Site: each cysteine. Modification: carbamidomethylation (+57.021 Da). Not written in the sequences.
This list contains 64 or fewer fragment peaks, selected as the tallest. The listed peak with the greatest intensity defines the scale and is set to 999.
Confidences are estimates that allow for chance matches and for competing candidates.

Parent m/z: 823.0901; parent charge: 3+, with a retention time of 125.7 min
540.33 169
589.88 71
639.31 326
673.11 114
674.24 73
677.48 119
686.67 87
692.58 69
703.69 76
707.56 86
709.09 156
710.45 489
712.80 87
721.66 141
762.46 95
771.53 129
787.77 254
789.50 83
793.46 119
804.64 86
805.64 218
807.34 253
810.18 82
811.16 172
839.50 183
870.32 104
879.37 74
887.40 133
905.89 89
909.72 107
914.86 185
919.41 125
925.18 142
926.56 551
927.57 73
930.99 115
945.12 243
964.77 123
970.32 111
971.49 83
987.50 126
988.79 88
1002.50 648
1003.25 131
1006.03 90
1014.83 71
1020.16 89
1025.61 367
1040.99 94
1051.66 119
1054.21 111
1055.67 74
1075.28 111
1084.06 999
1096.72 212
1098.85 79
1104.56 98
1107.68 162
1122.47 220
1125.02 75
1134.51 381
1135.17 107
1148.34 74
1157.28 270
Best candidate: AGATYDDIEDAK[+8.0142]IAVSEAVTNAVK[+8.0142], near certain, 99%
PTMs: a heavy SILAC label on K12 and a heavy SILAC label on K24 | Formula: C93[13C]12H171N23[15N]4O40 | Monoisotopic mass: 2466.2461 Da | Mass error: +1.0 ppm | Bonds covered: 16 of 23
Peak labels: 1084.06 [y(20)++]; 1002.50 [y(19)++]; 926.56 [y(9)]; 710.45 [y(7)]; 1134.51 [y(21)++]; 1025.61 [y(10)]; 639.31 [y(6)]; 1157.28 [b(23)++]; 807.34 [b(8)]; 945.12 [y(18)++]; 1122.47 [b(11)]; 1096.72 [y(11)]; 839.50 [y(8)]; 540.33 [y(5)]; 1107.68 [b(22)++]; 709.09 [y(14)++]; 771.53 [b(15)++]; 964.77 [b(19)++]; 879.37 [b(17)++]; 927.57 [y(9) iso1]; 692.58 [y(7)-H2O]

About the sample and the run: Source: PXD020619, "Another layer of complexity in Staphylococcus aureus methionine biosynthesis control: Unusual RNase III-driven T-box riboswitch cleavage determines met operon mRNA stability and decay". The sample comes from Staphylococcus aureus subsp. aureus str. Newman. The protease here was trypsin. The method of fragmentation was CID. Fragment tolerance: 0.5 m/z.